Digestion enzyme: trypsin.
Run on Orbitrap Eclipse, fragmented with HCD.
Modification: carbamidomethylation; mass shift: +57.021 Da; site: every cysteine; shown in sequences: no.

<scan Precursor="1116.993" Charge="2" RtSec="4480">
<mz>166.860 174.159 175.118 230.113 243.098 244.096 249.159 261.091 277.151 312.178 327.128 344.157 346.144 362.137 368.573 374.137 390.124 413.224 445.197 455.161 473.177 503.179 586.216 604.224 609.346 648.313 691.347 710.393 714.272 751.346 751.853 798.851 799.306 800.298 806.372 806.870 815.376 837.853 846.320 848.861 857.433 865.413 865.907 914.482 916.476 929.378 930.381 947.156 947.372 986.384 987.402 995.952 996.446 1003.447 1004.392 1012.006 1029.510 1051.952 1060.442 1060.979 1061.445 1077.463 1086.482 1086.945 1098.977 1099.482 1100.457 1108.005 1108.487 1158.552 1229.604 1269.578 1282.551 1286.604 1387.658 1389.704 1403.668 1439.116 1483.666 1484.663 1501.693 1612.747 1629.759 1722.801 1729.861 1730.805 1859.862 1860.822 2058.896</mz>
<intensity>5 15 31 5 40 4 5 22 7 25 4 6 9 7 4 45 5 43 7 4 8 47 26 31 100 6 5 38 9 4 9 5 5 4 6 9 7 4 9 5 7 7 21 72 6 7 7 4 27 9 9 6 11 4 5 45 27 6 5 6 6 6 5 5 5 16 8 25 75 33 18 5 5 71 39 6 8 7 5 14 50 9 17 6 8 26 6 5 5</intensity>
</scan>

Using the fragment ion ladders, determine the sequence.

Precursor neutral mass is 2231.971 Da (m/z 1116.993, charge state 2+).

In the y series, reading runs from the C-terminus and begins at water plus a proton (19.018):
y1 175.118: +156.100 = R
y2 312.178: +137.060 = H
y3 413.224: +101.046 = T
y5 609.346: +196.122 = a gap consistent with P + V
y6 710.393: +101.047 = T
y8 914.482: +204.089 = a gap consistent with F + G
y9 1029.510: +115.028 = D
y10 1158.552: +129.042 = E
y11 1229.604: +71.052 = A
y13 1387.658: +158.054 = a gap consistent with A + S, or G + T
y14 1501.693: +114.035 = N
y15 1629.759: +128.066 = Q
y16 1730.805: +101.046 = T
y17 1859.862: +129.057 = E
The whole peptide (MH+) lies 373.12 above the last y ion, matching an unread stretch

b series, N-terminal residue first, counted from a proton (1.007):
b2 243.098: +242.091 = a gap consistent with N + Q
b3 374.137: +131.039 = M
b4 503.179: +129.042 = E
b5 604.224: +101.045 = T
b7 846.320: +242.096 = a gap consistent with N + Q
b8 947.372: +101.052 = T
b9 1004.392: +57.020 = G

That gives [242.091]METQNTGAED[204.089]T[196.122]THR; these steps do not settle the rest.

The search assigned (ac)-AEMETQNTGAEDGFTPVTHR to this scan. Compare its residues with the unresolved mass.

- (ac)-AE: calculated 242.090, observed 242.091
- GF: calculated 204.090, observed 204.089
- PV: calculated 196.121, observed 196.122
Its calculated mass is 2231.975 Da, and the precursor gives 2231.971.

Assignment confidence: 99%
Interpreted peaks:
| m/z | ion |
|---|---|
| 175.118 | y1 |
| 230.113 | internal TQ |
| 243.098 | b2 |
| 261.091 | internal EM |
| 312.178 | y2 |
| 344.157 | internal TQN |
| 346.144 | a3 |
| 362.137 | internal MET |
| 374.137 | b3 |
| 413.224 | y3 |
| 503.179 | b4 |
| 586.216 | b5-H2O |
| 604.224 | b5 |
| 609.346 | y5 |
| 710.393 | y6 |
| 714.272 | b6-H2O |
| 751.346 | y14(2+) |
| 806.372 | y15-H2O(2+) |
| 806.870 | y15-NH3(2+) |
| 815.376 | y15(2+) |
| 846.320 | b7 |
| 865.907 | y16(2+) |
| 914.482 | y8 |
| 929.378 | b8-H2O |
| 930.381 | b8-H2O+i |
| 947.372 | b8 |
| 986.384 | b9-H2O |
| 995.952 | y18(2+) |
| 996.446 | y18(2+)+i |
| 1004.392 | b9 |
| 1029.510 | y9 |
| 1051.952 | y19-NH3(2+) |
| 1108.005 | precursor-H2O(2+) |
| 1108.487 | precursor-NH3(2+) |
| 1158.552 | y10 |
| 1229.604 | y11 |
| 1269.578 | y12-NH3 |
| 1286.604 | y12 |
| 1387.658 | y13 |
| 1483.666 | y14-H2O |
| 1484.663 | y14-NH3 |
| 1501.693 | y14 |
| 1612.747 | y15-NH3 |
| 1629.759 | y15 |
| 1730.805 | y16 |
| 1859.862 | y17 |
| 2058.896 | b19 |